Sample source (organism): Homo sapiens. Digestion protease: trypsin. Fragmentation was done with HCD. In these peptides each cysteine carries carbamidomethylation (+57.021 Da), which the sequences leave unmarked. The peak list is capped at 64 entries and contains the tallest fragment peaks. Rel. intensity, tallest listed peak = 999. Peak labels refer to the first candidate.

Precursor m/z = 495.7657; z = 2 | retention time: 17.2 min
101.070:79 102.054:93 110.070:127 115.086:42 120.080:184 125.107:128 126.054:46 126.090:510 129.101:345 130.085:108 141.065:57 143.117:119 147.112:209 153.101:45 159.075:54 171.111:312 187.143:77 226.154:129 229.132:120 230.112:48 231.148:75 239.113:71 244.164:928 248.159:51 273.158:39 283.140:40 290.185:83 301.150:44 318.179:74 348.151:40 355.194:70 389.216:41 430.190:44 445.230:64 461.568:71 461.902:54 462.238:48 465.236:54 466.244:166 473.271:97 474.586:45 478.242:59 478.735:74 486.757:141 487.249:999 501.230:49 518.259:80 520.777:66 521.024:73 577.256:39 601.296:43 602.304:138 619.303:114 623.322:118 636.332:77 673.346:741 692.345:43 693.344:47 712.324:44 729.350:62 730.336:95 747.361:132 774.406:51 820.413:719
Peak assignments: 101.070 is immonium Q, 102.054 is immonium E, 120.080 is immonium F, 129.101 is y1-H2O+, 130.085 is y1-NH3+, 143.117 is a1+, 147.112 is y1+, 171.111 is b1+, 226.154 is y2-H2O+, 230.112 is internal-TQ, 244.164 is y2+, 290.185 is a2+, 301.150 is b2-NH3+, 318.179 is b2+, 348.151 is internal-FAE, 355.194 is y3-NH3+, 389.216 is b3+, 430.190 is internal-AETQ, 473.271 is y4+, 486.757 is parent-H2O++, 487.249 is parent-NH3++, 501.230 is b4-NH3+, 518.259 is b4+, 601.296 is b5-H2O+, 602.304 is y5+, 619.303 is b5+, 673.346 is y6+, 729.350 is b6-H2O+, 730.336 is b6-NH3+, 747.361 is b6+, 820.413 is y7+
Assignment: (ac)-KFAETQPK (prob. 99%)
Modified residues: acetylation on the N-terminus | Chemical formula: C45H71N11O14 | Precursor error: -1.4 ppm | Cleavages seen: 7 of 7 | Source protein: Elongation factor 1-gamma (EEF1G, P26641) | Taxon: Homo sapiens | Precursor neutral mass: 989.517 Da